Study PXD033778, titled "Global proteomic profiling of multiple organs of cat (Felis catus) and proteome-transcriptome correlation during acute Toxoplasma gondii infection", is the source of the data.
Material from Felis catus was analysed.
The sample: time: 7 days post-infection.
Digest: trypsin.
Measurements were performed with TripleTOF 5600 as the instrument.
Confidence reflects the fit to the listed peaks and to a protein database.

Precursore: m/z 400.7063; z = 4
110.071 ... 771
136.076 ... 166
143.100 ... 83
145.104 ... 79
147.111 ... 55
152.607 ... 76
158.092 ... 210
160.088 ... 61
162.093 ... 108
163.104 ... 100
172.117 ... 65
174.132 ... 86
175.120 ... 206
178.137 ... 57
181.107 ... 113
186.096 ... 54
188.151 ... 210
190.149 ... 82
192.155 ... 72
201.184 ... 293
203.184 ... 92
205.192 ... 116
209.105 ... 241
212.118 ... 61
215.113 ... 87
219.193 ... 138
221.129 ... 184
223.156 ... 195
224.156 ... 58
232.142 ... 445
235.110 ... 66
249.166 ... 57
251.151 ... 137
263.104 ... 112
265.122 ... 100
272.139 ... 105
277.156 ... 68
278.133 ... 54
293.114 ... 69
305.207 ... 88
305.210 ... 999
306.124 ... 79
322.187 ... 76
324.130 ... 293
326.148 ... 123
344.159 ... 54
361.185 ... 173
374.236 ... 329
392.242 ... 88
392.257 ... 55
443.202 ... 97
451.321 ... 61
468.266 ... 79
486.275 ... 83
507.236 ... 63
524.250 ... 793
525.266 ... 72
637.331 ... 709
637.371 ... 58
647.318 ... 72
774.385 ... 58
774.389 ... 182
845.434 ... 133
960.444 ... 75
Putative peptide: [+304.2054]-STFDAHIYEGR
Assignment confidence: almost certain
Precursor error: -2.2 ppm; Matched intensity: 52%; Bonds covered: 9 of 10; Protein: protein kinase C (PRKCQ, A0ABI7YZR1); Organism: Felis catus; Measured neutral mass: 1598.796 Da
Marked peaks: 175.12 y1, 232.14 y2, 361.19 y3, 524.25 y4, 637.33 y5, 774.39 y6, 845.43 y7, 960.44 y8, 392.24 b1, 158.09 y1-NH3, 215.11 y2-NH3, 344.16 y3-NH3, 209.11 int AH, 223.16 int HI-CO, 235.11 int FD-CO, 251.15 int HI, 263.10 int FD, 277.16 int IY, 293.11 int YE, 322.19 int AHI, 324.13 int DAH, 110.07 imm. H, 136.08 imm. Y